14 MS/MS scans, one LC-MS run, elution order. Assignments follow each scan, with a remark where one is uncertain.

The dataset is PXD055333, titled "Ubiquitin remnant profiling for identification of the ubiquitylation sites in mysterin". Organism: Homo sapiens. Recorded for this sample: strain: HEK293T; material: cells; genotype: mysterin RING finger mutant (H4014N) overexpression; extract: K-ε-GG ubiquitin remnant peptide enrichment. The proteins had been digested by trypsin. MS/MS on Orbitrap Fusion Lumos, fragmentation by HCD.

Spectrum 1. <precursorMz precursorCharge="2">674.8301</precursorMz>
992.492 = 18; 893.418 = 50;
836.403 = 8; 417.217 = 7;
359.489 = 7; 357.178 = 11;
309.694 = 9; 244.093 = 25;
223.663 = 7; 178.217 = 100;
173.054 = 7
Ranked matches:
- DGALVGTAC[Carbamidomethyl]K[GG]DK	very likely
Monoisotopic mass: 1347.6453 Da
Matched intensity: 48%
Bonds covered: 5 of 11
Measured neutral mass: 1347.646 Da
Peak assignments: b2 (173.05); b3 (244.09); b4 (357.18); y6 (836.40); y7 (893.42); y8 (992.49)

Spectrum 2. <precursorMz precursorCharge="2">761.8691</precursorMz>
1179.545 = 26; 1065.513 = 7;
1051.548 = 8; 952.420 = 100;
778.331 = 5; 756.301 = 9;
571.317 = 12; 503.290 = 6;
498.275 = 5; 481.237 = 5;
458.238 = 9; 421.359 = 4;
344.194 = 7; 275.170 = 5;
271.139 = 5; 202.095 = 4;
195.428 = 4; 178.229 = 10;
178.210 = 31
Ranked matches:
- TK[GG]NIPVYEC[Carbamidomethyl]ER	very likely
Monoisotopic mass: 1521.7246 Da
Matched intensity: 65%
Bonds covered: 4 of 10
Measured neutral mass: 1521.724 Da
Peak assignments: b2 (344.19); b3 (458.24); b4 (571.32); y5 (756.30); y7 (952.42); y8 (1065.51); y9 (1179.55)

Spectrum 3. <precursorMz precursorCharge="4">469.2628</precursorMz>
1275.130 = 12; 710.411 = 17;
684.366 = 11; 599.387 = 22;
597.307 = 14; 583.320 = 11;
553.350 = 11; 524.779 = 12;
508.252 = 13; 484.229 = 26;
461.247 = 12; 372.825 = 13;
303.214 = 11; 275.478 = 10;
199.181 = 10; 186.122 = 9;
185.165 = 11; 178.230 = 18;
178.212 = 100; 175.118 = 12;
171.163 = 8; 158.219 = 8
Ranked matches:
- HAQFLLVNFNHIHKR	very likely
Monoisotopic mass: 1873.0224 Da
Matched intensity: 28%
Bonds covered: 6 of 14
Measured neutral mass: 1873.022 Da
Peak assignments: y1 (175.12); y2 (303.21); b4 (484.23); y8-17^2 (524.78); y4 (553.35); b5 (597.31); b6 (710.41)

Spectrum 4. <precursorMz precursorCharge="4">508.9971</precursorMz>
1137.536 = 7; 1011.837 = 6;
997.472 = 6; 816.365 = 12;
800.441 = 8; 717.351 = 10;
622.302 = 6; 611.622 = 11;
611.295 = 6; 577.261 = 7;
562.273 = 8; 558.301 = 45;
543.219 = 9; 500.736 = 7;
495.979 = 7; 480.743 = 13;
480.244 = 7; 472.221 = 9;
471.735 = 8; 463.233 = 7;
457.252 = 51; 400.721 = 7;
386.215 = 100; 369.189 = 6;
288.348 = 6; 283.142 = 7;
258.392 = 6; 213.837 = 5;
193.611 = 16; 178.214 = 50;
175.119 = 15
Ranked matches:
- NPIDHVSFYC[Carbamidomethyl]K[GG]TAPNR	very likely
Monoisotopic mass: 2031.9585 Da
Matched intensity: 64%
Bonds covered: 7 of 15
Measured neutral mass: 2031.959 Da
Peak assignments: y1 (175.12); y3^2 (193.61); internal APN (283.14); y3-17 (369.19); y3 (386.22); y6^2 (400.72); y4 (457.25); internal PIDH (463.23); y7-18^2 (471.74); y7-17^2 (472.22); y7^2 (480.74); y5 (558.30); y8^2 (562.27); y6 (800.44)

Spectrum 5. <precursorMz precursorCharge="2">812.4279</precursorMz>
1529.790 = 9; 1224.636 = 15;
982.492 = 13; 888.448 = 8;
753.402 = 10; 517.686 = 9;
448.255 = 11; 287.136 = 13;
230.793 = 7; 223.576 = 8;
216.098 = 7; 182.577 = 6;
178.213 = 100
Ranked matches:
- TNAIK[GG]QTFSAPGFK	very likely
Monoisotopic mass: 1622.8417 Da
Matched intensity: 32%
Bonds covered: 6 of 13
Measured neutral mass: 1622.841 Da
Peak assignments: b2 (216.10); b3 (287.14); y4 (448.26); y7 (753.40); y9 (982.49); y10 (1224.64)

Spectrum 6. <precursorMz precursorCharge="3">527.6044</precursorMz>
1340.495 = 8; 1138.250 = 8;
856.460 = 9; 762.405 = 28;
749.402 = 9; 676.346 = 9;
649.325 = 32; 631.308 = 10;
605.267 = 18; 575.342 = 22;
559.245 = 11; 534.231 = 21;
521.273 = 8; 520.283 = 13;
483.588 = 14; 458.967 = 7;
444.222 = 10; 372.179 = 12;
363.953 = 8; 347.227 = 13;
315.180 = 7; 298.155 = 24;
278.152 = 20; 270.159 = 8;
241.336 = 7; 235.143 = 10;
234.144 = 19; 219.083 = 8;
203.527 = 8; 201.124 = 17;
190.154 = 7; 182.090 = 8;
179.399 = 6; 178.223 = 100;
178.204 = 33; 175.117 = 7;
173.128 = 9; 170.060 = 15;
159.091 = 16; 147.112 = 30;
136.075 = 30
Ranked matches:
- QAYVDK[GG]LEELMK	very likely
Monoisotopic mass: 1579.7916 Da
Matched intensity: 31%
Bonds covered: 5 of 11
Measured neutral mass: 1579.791 Da
Peak assignments: Y immonium (136.08); y1 (147.11); b2-18 (182.09); y2 (278.15); internal LEE (372.18); b4-18 (444.22); y4 (520.28); b5-18 (559.25); y5-18 (631.31); y5 (649.33); y6 (762.41)

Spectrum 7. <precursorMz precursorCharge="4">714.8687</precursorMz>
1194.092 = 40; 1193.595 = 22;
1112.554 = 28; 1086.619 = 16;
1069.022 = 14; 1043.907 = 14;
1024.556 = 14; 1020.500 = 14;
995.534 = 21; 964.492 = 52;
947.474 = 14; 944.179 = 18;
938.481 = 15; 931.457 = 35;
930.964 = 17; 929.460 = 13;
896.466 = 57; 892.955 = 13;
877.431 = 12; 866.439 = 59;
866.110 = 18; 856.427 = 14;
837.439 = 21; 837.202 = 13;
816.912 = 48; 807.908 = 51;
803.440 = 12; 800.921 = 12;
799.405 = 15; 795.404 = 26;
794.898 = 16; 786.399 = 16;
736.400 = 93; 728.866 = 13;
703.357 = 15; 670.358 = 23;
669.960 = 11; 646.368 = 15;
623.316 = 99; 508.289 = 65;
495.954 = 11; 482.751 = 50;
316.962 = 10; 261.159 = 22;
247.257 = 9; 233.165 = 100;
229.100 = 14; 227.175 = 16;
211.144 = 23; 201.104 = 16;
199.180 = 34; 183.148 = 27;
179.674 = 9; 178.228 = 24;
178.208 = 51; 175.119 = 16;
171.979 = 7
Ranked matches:
- FIPLYSK[GG]VQRPC[Carbamidomethyl]TSTPMIDSFVR	very likely
Monoisotopic mass: 2855.4462 Da
Matched intensity: 50%
Bonds covered: 10 of 22
Measured neutral mass: 2855.446 Da
Peak assignments: y1 (175.12); internal IP-28 (183.15); internal PM-28 (201.10); internal IP (211.14); internal PM (229.10); a2 (233.17); b2 (261.16); y8^2 (482.75); y4 (508.29); y5 (623.32); y6 (736.40); y21^3 (866.11); b14^2 (896.47); b15-17^2 (938.48); y16^2 (947.47); y8 (964.49); b16^2 (995.53); y19^2 (1193.60); y19^2 M+1 (1194.09)

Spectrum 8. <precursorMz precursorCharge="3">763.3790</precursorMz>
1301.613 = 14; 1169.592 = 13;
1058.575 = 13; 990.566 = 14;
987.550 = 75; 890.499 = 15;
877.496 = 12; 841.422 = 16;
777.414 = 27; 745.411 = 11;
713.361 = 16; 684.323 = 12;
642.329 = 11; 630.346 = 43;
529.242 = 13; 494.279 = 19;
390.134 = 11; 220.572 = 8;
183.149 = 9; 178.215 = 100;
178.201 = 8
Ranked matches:
- DGNK[GG]LAQMEEAPLFPGESIK	very likely
Monoisotopic mass: 2287.1154 Da
Matched intensity: 56%
Bonds covered: 9 of 19
Measured neutral mass: 2287.115 Da
Peak assignments: internal MEE (390.13); y9^2 (494.28); b4 (529.24); y6 (630.35); b5 (642.33); b6 (713.36); y7 (777.41); b7 (841.42); y8 (890.50); y9 (987.55); y10 (1058.58)

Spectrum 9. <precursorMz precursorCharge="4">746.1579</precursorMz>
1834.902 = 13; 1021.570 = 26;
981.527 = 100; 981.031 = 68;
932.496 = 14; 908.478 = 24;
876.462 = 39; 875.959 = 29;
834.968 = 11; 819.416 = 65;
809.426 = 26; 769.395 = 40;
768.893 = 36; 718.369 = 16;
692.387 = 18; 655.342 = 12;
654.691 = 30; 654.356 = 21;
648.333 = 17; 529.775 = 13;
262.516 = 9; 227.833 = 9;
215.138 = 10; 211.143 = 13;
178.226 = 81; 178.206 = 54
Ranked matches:
- [Gln->pyro-Glu]-QDLVK[GG]AGVLPLLTGAITHHGHHTDVVR	very likely
Monoisotopic mass: 2980.5995 Da
Matched intensity: 70%
Bonds covered: 8 of 26
Measured neutral mass: 2980.602 Da
Peak assignments: internal LP (211.14); internal LT (215.14); y11^2 (648.33); y18^3 (654.36); y18^3 M+1 (654.69); y14^2 (768.89); y14^2 M+1 (769.40); b7 (809.43); y15^2 (819.42); y16^2 (875.96); y16^2 M+1 (876.46); b8 (908.48); y17^2 (932.50); y18^2 (981.03); y18^2 M+1 (981.53); b9 (1021.57)

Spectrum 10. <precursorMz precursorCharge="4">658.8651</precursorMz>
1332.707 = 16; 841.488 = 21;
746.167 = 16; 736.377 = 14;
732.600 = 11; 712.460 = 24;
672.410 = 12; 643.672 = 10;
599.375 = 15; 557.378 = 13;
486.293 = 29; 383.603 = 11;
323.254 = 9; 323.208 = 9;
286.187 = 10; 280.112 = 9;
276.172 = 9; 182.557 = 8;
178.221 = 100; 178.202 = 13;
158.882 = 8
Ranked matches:
- FKLPTK[GG]NEFIPTNFEILPLEK	likely
- FK[GG]LPTKNEFIPTNFEILPLEK	long shot
Measured neutral mass: 2631.431 Da
Peak assignments (best match): b2 (276.17); y4 (486.29); y5 (599.38); y6 (712.46); y7 (841.49); b10 (1332.71)

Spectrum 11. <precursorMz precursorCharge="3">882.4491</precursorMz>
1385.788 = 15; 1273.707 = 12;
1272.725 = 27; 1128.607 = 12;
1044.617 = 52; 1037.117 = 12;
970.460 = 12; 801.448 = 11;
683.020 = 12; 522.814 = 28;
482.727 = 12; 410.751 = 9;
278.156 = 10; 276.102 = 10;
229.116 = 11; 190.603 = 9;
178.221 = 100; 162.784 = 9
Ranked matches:
- M[Oxidation]QDTSVSFGYQLDLPK[GG]ANLLFK	toss-up
Measured neutral mass: 2644.325 Da
Peak assignments: b2 (276.10); y8^2 (522.81); y8 (1044.62); y10 (1272.73); y11 (1385.79)

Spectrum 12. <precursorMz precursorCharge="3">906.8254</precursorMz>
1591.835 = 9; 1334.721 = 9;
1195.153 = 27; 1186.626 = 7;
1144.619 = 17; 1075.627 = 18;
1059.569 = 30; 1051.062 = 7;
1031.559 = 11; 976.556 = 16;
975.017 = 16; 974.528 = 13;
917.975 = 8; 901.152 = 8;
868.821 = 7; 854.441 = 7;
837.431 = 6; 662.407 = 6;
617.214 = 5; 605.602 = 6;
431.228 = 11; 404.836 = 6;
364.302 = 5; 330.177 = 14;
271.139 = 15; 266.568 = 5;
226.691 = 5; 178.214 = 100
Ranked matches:
- SK[GG]TGLGLLQDSGLC[Carbamidomethyl]VVADKLNFIR	very likely
Monoisotopic mass: 2717.4534 Da
Matched intensity: 50%
Bonds covered: 10 of 23
Measured neutral mass: 2717.454 Da
Peak assignments: b2 (330.18); b3 (431.23); y5 (662.41); parent-17^3 (901.15); y16^2 (917.98); y17^2 (974.53); y8 (976.56); y19-17^2 (1051.06); y19^2 (1059.57); y9 (1075.63); y21^2 (1144.62); y22-17^2 (1186.63); y22^2 (1195.15); y11 (1334.72); y14 (1591.84)

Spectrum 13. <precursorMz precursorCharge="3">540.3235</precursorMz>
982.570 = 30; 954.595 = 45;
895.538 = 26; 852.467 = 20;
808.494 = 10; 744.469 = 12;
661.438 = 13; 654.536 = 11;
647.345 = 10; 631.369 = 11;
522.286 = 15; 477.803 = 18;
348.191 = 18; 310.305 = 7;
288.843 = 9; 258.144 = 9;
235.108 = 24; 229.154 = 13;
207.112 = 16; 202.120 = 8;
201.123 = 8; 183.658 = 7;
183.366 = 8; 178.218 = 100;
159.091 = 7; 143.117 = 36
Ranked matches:
- GLSFLFPLLK[GG]LEK	toss-up
- GLSFLFPLLKLEK[GG]	toss-up
Measured neutral mass: 1617.949 Da
Peak assignments (best match): a2 (143.12); b3 (258.14); internal LSF (348.19); y7^2 (477.80); y4 (631.37); b6-18 (647.35); y5 (744.47); internal PLLK[GG]LE (808.49); y7 (954.60)

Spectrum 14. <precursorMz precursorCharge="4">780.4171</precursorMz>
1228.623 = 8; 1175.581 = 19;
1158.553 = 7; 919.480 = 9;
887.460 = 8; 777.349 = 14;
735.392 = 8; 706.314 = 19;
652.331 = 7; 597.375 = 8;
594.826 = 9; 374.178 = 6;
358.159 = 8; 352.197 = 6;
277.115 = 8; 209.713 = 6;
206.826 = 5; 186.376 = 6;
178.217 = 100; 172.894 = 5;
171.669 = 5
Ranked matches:
- LQK[GG]LPFYDLLDELIKPTSLASDNSQR	toss-up
Measured neutral mass: 3117.639 Da
Peak assignments: internal LDE (358.16); b4 (597.38); y12^2 (652.33); y6 (706.31); y7 (777.35); y16^2 (887.46); y11-17 (1158.55); y11 (1175.58)